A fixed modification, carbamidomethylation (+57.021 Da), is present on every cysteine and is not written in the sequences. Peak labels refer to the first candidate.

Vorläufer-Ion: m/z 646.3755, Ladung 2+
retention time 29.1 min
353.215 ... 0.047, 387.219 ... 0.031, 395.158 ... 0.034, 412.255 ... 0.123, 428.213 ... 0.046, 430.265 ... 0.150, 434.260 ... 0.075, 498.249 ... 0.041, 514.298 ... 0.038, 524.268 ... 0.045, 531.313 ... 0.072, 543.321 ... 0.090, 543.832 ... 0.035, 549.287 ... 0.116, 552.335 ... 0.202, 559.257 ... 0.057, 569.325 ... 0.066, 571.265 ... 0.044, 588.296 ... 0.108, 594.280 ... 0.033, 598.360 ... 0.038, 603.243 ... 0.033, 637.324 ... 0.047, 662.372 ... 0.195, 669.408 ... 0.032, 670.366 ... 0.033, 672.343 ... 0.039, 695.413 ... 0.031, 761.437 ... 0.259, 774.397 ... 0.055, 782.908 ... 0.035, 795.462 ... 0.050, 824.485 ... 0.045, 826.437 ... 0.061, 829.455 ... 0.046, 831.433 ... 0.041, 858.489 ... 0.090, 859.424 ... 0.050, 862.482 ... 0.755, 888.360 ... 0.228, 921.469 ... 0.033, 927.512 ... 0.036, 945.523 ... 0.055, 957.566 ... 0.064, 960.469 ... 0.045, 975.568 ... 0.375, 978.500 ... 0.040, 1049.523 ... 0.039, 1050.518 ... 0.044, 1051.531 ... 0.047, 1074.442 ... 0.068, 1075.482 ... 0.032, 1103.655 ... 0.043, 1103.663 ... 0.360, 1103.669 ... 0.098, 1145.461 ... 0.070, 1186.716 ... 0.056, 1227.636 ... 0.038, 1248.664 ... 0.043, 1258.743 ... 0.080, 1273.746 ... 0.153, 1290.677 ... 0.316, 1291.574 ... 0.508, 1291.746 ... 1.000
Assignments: 1291.746 is prec, 862.482 is y8, 975.568 is y9, 761.437 is y7, 552.335 is y10++, 662.372 is y6, 430.265 is b4, 412.255 is b4-H2O, 549.287 is y5, 1103.669 is y10, 858.489 is b8, 434.260 is y4, 531.313 is b5, 957.566 is y9-H2O, 945.523 is b9, 927.512 is b9-H2O
What it could be:
1. STKLTVLDSLSK [0.99]
Modifications: none
Chemical formula: C56H102N14O20
Calculated monoisotopic mass: 1290.7395 Da
Mass error: -2.3 ppm
Matched intensity: 50%
Backbone bonds with an ion: 8 of 11
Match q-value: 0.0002
Specificity: one end was not made by the enzyme
Order not fixed by the main ion series: S1-T2, L10-K12

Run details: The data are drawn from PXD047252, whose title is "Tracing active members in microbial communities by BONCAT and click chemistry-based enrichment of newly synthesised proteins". Organisms in this study: Saccharomyces cerevisiae and Escherichia coli str. K-12 substr. W3110. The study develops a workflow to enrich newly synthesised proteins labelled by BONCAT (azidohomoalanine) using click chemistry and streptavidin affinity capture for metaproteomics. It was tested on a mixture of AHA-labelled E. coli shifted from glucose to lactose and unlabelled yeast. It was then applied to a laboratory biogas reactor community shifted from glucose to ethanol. Recorded for this sample: extract: newly synthesised protein eluate (amino acid-blocked streptavidin beads). The enzyme used for digestion was trypsin. Instrument used: Bruker Daltonics timsTOF series.